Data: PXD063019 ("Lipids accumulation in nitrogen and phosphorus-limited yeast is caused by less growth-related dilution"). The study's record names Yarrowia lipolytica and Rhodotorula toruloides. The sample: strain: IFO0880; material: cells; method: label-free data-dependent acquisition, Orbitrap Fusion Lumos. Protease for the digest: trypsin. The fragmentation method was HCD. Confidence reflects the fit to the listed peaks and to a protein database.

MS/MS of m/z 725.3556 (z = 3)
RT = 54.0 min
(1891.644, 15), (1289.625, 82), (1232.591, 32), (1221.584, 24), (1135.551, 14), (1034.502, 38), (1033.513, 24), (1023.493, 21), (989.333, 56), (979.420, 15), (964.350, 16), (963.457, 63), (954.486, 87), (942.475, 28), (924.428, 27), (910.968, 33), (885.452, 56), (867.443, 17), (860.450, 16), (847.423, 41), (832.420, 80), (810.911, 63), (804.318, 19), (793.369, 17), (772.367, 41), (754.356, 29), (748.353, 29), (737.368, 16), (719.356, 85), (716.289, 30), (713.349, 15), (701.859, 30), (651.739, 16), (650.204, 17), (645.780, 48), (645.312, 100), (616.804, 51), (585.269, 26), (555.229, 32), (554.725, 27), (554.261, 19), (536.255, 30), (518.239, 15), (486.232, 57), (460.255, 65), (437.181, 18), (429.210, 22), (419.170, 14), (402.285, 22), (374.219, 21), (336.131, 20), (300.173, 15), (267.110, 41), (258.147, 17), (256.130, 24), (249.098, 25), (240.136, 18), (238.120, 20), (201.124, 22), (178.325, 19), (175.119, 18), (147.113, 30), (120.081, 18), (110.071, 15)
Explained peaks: 147.113 y1 +K; 402.285 y3 +VR; 832.420 y7; 963.457 y8 +M; 1034.502 y9 +A; 1135.551 y10 +T; 1232.591 y11 +P; 616.804 y11 2+; 1289.625 y12 +G; 645.312 y12 2+; 701.859 y13 2+ +I; 737.368 y14 2+ +A; 810.911 y15 2+ +F; 860.450 y16 2+ +V; 910.968 y17 2+ +T; 954.486 y18 2+ +S; 267.110 b2 +EH; 554.261 b5 +STV; 772.367 b7 +FA; 885.452 b8 +I; 942.475 b9 +G; 249.098 b2-H2O; 336.131 b3-H2O; 437.181 b4-H2O; 536.255 b5-H2O; 754.356 b7-H2O; 867.443 b8-H2O; 719.356 parent-H2O 3+; 201.124 internal TV; 238.120 internal GPT-H2O; 256.130 internal GPT; 110.071 immonium H; 120.081 immonium F
Hits: {"EHSTVFAIGPTAMGEEDVRK": "99%"}
Modifications: none
Molecular formula: C93H148N26O32S
Theoretical neutral mass: 2173.0474 Da